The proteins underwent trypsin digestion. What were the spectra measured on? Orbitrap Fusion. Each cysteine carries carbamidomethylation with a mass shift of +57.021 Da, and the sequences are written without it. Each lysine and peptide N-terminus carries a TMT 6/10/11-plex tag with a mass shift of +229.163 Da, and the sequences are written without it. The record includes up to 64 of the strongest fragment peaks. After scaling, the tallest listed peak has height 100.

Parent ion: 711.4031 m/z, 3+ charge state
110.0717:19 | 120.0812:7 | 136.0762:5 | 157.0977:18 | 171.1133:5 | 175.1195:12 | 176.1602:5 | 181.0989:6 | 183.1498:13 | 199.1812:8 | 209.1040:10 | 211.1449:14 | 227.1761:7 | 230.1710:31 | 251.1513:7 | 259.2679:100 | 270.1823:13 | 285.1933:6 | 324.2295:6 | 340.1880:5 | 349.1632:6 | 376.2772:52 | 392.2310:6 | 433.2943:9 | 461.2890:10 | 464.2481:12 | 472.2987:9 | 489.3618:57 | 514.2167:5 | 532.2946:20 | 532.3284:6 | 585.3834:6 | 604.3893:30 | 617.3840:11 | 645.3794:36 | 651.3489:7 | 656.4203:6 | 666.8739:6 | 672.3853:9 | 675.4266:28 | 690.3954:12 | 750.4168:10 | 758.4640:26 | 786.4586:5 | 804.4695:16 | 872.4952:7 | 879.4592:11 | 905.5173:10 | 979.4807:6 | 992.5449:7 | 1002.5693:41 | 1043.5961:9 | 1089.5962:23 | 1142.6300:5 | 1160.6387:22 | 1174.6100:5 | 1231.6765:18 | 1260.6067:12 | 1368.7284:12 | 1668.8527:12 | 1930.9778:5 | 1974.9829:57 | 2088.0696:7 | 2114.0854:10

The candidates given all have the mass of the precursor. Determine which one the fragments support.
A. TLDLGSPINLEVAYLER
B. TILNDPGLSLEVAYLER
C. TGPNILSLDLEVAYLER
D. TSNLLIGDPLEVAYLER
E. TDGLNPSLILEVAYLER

Choice D, TSNLLIGDPLEVAYLER. Compare the matched b and y ions: 5 for A, 6 for B, 5 for C, 10 for D and 5 for E.

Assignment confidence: 90%
Labelled peaks: 136.0762 Imm-Y | 175.1195 y1 | 230.1710 cleaved tag | 532.2946 b3 | 617.3840 a4 | 645.3794 b4 | 651.3489 y5 | 750.4168 y6 | 758.4640 b5 | 879.4592 y7 | 992.5449 y8 | 1043.5961 b8 | 1089.5962 y9